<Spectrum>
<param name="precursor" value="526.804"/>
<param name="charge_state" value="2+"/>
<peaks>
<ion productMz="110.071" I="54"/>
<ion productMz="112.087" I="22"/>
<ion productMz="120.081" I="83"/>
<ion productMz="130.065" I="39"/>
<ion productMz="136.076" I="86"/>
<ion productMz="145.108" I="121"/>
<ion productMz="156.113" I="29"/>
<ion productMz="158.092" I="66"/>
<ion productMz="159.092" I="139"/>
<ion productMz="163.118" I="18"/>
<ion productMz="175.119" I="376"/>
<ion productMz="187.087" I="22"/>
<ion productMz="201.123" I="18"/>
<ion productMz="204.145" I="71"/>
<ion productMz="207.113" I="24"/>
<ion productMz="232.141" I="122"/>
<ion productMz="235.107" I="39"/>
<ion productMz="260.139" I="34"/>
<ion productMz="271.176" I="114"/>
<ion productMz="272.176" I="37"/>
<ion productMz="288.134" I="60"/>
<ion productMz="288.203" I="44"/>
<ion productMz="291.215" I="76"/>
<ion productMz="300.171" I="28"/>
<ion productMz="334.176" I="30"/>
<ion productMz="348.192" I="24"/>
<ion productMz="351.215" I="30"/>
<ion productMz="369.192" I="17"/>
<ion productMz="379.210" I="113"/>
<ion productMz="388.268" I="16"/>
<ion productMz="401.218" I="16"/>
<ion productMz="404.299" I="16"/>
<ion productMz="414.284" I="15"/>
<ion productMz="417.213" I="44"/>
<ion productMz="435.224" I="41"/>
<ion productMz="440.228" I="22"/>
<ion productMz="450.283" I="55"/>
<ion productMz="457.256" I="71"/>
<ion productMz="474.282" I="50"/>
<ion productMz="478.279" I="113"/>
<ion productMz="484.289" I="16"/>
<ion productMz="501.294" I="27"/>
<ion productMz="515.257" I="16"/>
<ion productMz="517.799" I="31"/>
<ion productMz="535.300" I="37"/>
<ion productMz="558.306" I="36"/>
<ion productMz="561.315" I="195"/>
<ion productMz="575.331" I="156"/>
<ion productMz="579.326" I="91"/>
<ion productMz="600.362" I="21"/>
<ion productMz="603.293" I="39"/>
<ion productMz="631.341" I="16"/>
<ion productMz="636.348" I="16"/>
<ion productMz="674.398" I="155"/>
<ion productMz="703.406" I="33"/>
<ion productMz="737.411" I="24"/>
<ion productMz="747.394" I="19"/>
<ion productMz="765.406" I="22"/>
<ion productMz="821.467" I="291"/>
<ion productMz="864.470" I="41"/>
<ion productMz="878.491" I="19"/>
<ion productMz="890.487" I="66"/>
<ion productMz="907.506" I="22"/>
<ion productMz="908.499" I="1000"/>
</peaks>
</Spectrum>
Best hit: [iTRAQ4plex]-SFVTWLR
Assignment confidence: confident
PTMs: an iTRAQ 4-plex tag on the N-terminus
Formula: C48[13C]3H77N12[15N]O11
Intensity explained: 59%
Backbone bonds with an ion: 6 of 6
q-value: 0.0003
Source protein: SEC24 homolog B, COPII coat complex component (Sec24b, Q80ZX0)
Protein positions: 1195-1201
Observed mass: 1051.593 Da
Order not fixed by the main ion series: none
Peaks accounted for:
m/z 112.087: immonium R-17
m/z 120.081: immonium F
m/z 145.108: whole tag
m/z 158.092: y1-17
m/z 159.092: immonium W
m/z 175.119: y1
m/z 201.123: internal VT
m/z 204.145: a1
m/z 232.141: b1
m/z 260.139: internal TW-28
m/z 271.176: y2-17
m/z 272.176: internal WL-28
m/z 288.134: internal TW
m/z 288.203: y2
m/z 300.171: internal WL
m/z 348.192: internal FVT
m/z 351.215: a2
m/z 379.210: b2
m/z 401.218: internal TWL
m/z 450.283: a3
m/z 457.256: y3-17
m/z 474.282: y3
m/z 478.279: b3
m/z 517.799: parent-18^2
m/z 558.306: y4-17
m/z 561.315: b4-18
m/z 575.331: y4
m/z 579.326: b4
m/z 674.398: y5
m/z 737.411: a5
m/z 747.394: b5-18
m/z 765.406: b5
m/z 821.467: y6
m/z 878.491: b6

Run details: Taxon: Mus musculus. Recorded for this sample: material: sperm; itraq mix: Cmtm4 knockout and wild type. Digestion protease: trypsin. What were the spectra measured on? Q Exactive.